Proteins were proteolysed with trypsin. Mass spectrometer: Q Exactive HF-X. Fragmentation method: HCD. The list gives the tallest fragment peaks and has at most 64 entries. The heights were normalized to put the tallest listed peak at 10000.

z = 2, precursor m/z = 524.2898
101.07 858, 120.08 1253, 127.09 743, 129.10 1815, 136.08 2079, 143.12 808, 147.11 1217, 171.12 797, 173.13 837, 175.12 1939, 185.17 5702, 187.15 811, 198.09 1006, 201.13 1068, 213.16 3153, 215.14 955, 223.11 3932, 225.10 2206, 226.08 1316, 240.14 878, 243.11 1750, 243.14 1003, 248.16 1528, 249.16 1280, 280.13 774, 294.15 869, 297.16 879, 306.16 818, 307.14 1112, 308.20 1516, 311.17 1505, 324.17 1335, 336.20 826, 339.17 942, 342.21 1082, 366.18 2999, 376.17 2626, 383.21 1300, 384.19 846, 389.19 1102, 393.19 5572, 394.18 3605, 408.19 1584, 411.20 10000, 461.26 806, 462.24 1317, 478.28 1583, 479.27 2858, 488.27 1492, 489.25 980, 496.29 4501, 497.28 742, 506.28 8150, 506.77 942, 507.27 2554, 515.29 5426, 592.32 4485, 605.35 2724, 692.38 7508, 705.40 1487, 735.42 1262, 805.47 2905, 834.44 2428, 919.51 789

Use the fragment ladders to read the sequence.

Precursor m/z 524.2898 at 2+ works out to 1046.565 Da neutral mass.

y ladder from the C-terminus, baseline water + proton = 19.018:
y1 175.12: +156.10 = R
y2 306.16: +131.04 = M
y3 393.19: +87.03 = S
y4 506.28: +113.09 = L/I
y5 605.35: +99.07 = V
y6 692.38: +87.03 = S
y7 805.47: +113.09 = L/I
y8 919.51: +114.04 = N
Delta mass, final y ion to intact peptide (MH+): 128.06 = Q

The peptide QNISVLSMR is the match, with a theoretical mass of 1046.554 Da. Caveat: nothing in these steps tells L from I.

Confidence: 99%
Peak identities:
a1: 101.07
y1: 175.12
b2-H2O: 225.10
b2-NH3: 226.08
b2: 243.11
y2: 306.16
b3-NH3: 339.17
y3-NH3: 376.17
y3: 393.19
y4-H2O: 488.27
y4-NH3: 489.25
y4: 506.28
parent-H2O(2+): 515.29
y5: 605.35
y6: 692.38
y7: 805.47
y8: 919.51